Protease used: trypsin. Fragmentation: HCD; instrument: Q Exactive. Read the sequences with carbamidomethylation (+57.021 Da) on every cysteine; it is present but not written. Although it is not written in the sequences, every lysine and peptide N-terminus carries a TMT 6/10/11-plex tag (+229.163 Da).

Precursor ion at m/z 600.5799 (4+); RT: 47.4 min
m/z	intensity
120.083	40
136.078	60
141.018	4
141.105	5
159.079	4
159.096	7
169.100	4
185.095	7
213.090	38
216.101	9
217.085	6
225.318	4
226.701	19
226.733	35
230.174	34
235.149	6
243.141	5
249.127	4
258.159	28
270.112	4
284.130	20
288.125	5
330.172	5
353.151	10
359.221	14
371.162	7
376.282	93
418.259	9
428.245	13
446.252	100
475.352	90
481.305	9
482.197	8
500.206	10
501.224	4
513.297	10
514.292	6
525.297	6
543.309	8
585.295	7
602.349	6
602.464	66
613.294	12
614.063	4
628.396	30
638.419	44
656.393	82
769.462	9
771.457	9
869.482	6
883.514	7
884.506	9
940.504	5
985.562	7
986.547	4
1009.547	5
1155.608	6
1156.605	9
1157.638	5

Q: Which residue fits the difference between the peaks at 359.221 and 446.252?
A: A residue mass of 87.032, that of serine (S), matches the observed gap of 87.031.

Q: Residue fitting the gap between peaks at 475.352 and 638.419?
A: The distance between the peaks is 163.067, which fits the residue mass of tyrosine (Y), 163.063.

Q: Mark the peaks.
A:
120.08 → imm F
136.08 → imm Y
159.08 → internal-AS
185.10 → internal-SP
213.09 → internal-PD
216.10 → internal-TN
217.09 → internal-SE
230.17 → whole tag
243.14 → internal-EL
249.13 → internal-FT
270.11 → internal-ASE-H2O
284.13 → internal-PDA
288.13 → internal-ASE
330.17 → internal-SEL
359.22 → b1
371.16 → internal-PDAS
376.28 → y1
418.26 → a2
428.25 → b2-H2O
446.25 → b2
475.35 → y2
500.21 → internal-PDASE
525.30 → b3-H2O
543.31 → b3
613.29 → internal-PDASEL
628.40 → a4
638.42 → y3
656.39 → b4
769.46 → y4
883.51 → y5

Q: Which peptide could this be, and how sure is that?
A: ESPIPDASELFTNMYVK
Probability correct: 99%
Other contenders: none found

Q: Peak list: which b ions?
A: b1, b2, b3 and b4.